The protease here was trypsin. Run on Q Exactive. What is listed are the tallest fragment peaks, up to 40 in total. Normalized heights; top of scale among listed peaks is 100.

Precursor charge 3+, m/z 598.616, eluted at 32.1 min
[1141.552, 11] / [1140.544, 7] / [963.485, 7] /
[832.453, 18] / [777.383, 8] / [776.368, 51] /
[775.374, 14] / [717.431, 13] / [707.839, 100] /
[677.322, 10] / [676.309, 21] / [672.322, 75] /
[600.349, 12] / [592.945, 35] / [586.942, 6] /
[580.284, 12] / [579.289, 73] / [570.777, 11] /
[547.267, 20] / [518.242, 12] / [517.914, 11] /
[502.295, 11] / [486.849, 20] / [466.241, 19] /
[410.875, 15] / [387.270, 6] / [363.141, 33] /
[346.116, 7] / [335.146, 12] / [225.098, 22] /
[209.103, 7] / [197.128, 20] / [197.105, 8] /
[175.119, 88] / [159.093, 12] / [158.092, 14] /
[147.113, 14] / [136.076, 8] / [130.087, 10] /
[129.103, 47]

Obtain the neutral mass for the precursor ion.
By the relation M = (m/z − 1.00728) × 3, M is 1792.826 Da.

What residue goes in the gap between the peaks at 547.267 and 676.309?
The match is glutamate (E): gap 129.042, residue mass 129.043.

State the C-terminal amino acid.
Arginine (R)

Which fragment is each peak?
m/z 175.119: y1 +R
m/z 547.267: y4 +GWE
m/z 676.309: y5 +E
m/z 775.374: y6 +V
m/z 466.241: y7++ +R
m/z 579.289: y9++ +PE
m/z 672.322: y11++ +GE
m/z 707.839: y12++ +A
m/z 776.368: y13++ +H
m/z 517.914: y13+++
m/z 158.092: y1-NH3
m/z 1140.544: y9-NH3
m/z 570.777: y9-NH3++
m/z 225.098: b2-H2O
m/z 363.141: b3-NH3
m/z 592.945: p-NH3+++
m/z 209.103: int HA
m/z 159.093: Imm-W

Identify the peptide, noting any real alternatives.
1) QNHAGEPERVEGWER (confidence 0.99)